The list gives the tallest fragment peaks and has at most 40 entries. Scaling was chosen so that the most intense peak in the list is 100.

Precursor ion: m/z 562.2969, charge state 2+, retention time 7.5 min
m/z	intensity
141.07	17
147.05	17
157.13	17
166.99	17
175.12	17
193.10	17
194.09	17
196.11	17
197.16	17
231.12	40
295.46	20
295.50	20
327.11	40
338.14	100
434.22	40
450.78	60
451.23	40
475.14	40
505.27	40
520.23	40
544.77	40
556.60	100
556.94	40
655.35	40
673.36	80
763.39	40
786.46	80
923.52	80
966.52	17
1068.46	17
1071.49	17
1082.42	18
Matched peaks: 175.12 y1 +R, 673.36 y5, 786.46 y6 +I, 923.52 y7 +H, 338.14 b3 +AEH, 451.23 b4 +I, 655.35 y5-H2O
Candidate: AEHIQQLER
How sure: firm, 98%
Next best: n/a
Mods: none; Theoretical neutral mass: 1122.5782 Da; Precursor error: +1.0 ppm; Share of listed intensity explained: 36%; Backbone bonds with an ion: 4 of 8

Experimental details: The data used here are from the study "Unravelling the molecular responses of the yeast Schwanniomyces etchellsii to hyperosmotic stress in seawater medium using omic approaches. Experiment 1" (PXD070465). Sample details: organism: Schwanniomyces etchellsii; strain: CECT 11406; material: yeast cells. The peptides come from proteins digested with trypsin. These spectra were measured on TripleTOF 6600+.